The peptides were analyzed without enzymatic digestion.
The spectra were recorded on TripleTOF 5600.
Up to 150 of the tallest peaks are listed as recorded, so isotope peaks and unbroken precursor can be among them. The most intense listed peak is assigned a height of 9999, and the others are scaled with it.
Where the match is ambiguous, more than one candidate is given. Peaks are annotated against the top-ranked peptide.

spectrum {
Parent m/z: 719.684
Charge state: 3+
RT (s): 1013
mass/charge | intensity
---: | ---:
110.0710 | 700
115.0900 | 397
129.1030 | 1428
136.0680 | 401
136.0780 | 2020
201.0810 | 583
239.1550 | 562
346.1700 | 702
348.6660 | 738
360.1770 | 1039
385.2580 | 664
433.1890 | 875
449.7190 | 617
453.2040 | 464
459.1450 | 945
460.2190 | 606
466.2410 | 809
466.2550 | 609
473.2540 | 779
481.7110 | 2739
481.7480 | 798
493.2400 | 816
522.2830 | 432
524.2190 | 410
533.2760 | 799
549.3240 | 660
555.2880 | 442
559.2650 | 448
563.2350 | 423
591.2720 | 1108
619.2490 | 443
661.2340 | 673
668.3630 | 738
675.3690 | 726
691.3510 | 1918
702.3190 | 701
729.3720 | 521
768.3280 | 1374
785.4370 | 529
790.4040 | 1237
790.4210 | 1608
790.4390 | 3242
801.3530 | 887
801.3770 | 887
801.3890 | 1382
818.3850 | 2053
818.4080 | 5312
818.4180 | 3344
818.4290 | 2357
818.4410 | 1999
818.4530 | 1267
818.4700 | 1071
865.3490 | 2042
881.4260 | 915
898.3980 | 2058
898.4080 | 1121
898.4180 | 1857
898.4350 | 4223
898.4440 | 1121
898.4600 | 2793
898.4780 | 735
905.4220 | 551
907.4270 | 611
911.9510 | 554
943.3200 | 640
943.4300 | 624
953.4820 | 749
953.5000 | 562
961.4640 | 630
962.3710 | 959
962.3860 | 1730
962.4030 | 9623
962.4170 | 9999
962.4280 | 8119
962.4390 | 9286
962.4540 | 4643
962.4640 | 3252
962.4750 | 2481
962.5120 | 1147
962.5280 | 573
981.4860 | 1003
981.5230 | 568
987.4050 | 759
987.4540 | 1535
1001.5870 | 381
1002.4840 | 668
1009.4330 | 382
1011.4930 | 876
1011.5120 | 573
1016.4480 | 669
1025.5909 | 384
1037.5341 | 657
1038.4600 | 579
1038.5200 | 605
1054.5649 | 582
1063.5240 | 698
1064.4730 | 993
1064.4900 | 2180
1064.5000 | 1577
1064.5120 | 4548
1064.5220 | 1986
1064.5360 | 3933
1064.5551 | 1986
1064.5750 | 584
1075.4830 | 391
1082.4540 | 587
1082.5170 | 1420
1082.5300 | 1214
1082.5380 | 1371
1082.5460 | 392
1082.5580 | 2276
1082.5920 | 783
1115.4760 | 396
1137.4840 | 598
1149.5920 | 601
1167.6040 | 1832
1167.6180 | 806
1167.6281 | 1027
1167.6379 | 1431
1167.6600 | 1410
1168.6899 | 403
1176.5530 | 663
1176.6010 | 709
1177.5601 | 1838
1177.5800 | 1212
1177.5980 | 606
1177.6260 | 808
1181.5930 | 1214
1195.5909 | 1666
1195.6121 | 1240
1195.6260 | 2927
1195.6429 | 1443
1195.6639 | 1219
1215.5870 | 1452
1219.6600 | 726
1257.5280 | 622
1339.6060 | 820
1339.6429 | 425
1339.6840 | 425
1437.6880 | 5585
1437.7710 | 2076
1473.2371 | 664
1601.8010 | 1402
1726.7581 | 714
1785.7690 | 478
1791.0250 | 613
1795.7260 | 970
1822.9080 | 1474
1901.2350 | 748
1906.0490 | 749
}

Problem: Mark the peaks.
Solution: 768.3280 [y_6], 865.3490 [y_7 +P], 433.1890 [y_7 2+], 962.4280 [y_8 +P], 481.7110 [y_8 2+], 1075.4830 [y_9 +L], 1176.6010 [y_10 +T], 1339.6060 [y_11 +Y], 591.2720 [b_5], 360.1770 [b_6 2+ +Q], 818.4180 [b_7 +V], 981.4860 [b_8 +Y], 1082.5300 [b_9 +T], 1195.6121 [b_10 +L], 881.4260 [b_15 2+], 801.3770 [y_7-CH4SO], 898.4350 [y_8-CH4SO], 449.7190 [y_8-CH4SO 2+], 1011.5120 [y_9-CH4SO], 702.3190 [b_6-NH3], 801.3890 [b_7-NH3], 1064.5120 [b_9-H2O], 1177.5800 [b_10-H2O], 790.4210 [a_7], 953.4820 [a_8], 1167.6180 [a_10], 136.0780 [immonium Y], 1177.5980 [y_10 13C]

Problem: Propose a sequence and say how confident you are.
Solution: (-17.03)-QPREPQVYTLPPSREEM(+15.99)T [0.99]

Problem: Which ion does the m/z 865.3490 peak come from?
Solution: What appears at m/z 865.3490 is y_7, namely the last 7 residues (PSREEMT), charge 1+.

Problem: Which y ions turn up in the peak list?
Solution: y6, y7, y8, y9, y10 and y11.

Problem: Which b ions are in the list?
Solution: b5, b6, b7, b8, b9, b10 and b15.